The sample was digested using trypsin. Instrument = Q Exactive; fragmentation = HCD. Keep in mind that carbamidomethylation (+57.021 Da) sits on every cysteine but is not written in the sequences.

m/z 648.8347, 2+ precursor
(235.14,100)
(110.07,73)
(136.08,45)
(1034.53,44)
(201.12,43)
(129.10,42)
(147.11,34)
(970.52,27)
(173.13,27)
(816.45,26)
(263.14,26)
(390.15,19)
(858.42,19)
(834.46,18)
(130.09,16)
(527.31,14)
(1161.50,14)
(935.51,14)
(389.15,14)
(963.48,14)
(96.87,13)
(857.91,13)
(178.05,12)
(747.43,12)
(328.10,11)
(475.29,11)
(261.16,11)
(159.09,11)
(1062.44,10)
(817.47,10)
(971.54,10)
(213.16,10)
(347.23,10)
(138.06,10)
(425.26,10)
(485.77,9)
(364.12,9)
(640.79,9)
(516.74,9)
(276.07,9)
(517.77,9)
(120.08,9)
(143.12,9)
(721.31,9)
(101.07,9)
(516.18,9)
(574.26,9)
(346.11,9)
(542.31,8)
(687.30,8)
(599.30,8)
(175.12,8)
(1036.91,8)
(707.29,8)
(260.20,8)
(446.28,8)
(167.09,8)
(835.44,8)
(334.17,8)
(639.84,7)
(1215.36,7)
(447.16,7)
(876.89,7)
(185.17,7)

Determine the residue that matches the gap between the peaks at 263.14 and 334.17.
The gap amounts to 71.03; the matching residue is alanine (A) at residue mass 71.04.

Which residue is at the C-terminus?
Lysine, i.e. K.

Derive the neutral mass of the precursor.
1295.655 Da, where the mass equals 2 times (m/z − 1.00728).

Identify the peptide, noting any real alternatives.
{"YVAM[+15.9949]NNIQSIK": "99%"}

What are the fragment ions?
{"immonium Q": 101.07, "y1-H2O": 129.10, "y1-NH3": 130.09, "immonium Y": 136.08, "y1": 147.11, "a2": 235.14, "y2": 260.20, "b2": 263.14, "b3": 334.17, "y3": 347.23, "y4": 475.29, "y9-CH4SO²⁺": 485.77, "y9²⁺": 517.77, "precursor-H2O²⁺": 639.84, "y7": 816.45, "y8": 963.48, "y9": 1034.53}

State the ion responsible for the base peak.
The ion observed at m/z 235.14 is a2. It represents the first 2 residues (YV), charge 1+, minus CO.